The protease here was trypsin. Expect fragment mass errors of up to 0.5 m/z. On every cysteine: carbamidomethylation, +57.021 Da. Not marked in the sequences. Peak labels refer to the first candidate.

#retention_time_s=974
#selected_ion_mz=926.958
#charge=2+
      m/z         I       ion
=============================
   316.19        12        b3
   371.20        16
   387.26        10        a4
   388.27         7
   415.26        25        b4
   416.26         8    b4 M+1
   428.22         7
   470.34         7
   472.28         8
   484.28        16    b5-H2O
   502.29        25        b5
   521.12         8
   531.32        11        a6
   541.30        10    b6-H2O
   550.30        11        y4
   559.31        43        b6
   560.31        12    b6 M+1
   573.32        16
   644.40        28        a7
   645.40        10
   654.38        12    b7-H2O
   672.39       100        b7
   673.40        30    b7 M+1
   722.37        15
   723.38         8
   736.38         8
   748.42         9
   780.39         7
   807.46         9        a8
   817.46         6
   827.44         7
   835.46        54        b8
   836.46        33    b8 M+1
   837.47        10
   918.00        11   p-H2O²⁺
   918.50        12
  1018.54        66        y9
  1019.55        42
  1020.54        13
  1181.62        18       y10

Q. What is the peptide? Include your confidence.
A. ISDVSGIYPSGNIVM[Oxidation]ER - high

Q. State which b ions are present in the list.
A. b3, b4, b5, b6, b7 and b8.

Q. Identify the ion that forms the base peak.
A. m/z 672.39 is labelled b7, which refers to the first 7 residues (ISDVSGI), charge 1+.